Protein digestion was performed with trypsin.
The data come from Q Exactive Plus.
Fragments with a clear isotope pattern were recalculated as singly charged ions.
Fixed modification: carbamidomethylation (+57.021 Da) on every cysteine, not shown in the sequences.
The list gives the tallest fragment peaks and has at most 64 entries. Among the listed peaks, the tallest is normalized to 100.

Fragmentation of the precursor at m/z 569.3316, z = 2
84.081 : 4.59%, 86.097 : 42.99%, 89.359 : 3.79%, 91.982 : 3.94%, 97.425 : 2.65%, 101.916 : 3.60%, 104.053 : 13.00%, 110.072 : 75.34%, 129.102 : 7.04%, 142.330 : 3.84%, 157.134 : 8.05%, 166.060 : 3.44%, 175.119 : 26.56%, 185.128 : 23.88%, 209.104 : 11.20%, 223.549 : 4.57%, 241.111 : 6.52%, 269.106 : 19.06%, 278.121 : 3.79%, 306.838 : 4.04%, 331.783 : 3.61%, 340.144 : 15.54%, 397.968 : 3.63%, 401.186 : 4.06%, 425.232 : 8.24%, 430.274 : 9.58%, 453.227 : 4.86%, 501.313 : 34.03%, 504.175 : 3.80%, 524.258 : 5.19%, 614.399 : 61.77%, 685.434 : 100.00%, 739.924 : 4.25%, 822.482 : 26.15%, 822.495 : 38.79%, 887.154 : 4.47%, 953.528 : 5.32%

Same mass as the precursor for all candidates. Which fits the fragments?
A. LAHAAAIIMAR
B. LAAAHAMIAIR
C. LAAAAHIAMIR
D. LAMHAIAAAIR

Candidate D. Ion matches (b and y): 3 for A, 3 for B, 3 for C and 10 for D.

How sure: near certain
Interpreted peaks: {"imm L/I": 86.097, "imm M": 104.053, "imm H": 110.072, "a2": 157.134, "y1": 175.119, "b2": 185.128, "int. HA": 209.104, "int. MH-CO": 241.111, "int. MH": 269.106, "int. AMH": 340.144, "a4": 425.232, "y4": 430.274, "b4": 453.227, "y5": 501.313, "b5": 524.258, "y6": 614.399, "y7": 685.434, "y8": 822.495, "y9": 953.528}